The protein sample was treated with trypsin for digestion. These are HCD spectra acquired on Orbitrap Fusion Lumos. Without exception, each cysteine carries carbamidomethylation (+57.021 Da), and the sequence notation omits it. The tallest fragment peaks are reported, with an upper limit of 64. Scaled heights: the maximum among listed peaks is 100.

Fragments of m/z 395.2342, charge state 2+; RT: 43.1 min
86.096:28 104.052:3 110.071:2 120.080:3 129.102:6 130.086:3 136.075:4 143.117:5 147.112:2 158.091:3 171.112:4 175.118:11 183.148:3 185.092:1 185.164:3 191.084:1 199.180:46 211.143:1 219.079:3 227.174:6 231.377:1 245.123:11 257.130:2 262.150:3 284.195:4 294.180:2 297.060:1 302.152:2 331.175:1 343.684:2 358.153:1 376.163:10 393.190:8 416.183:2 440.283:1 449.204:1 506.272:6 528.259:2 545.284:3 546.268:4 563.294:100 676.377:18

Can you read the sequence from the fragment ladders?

From precursor m/z 395.2342 and charge 2+, the neutral mass comes to 788.454 Da.

The y ions, taken from the C-terminus, build up from water plus a proton (19.018):
y1 175.118: +156.100 = R
y2 262.150: +87.032 = S
y3 393.190: +131.040 = M
y4 506.272: +113.082 = L/I
y5 563.294: +57.022 = G
y6 676.377: +113.083 = L/I
Last y -> MH+ (whole peptide): 113.08 = L/I

b ions in order from the N-terminus, measured from a proton (1.007):
b2 227.174: +226.167 = perhaps L/I + L/I
b3 284.195: +57.021 = G

The peptide in the match is LIGIMSR, at 788.458 Da by calculation. The steps do not tell L from I, so the letters chosen there are not shown by the ladders.

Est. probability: 99%
Peak labels:
  86.096 L/I immonium
  104.052 M immonium
  143.117 IG-CO internal
  158.091 y1-NH3
  171.112 IG internal
  175.118 y1
  191.084 MS-CO internal
  199.180 a2
  219.079 MS internal
  227.174 b2
  245.123 y2-NH3
  262.150 y2
  284.195 b3
  302.152 GIM internal
  376.163 y3-NH3
  393.190 y3
  506.272 y4
  545.284 y5-H2O
  546.268 y5-NH3
  563.294 y5
  676.377 y6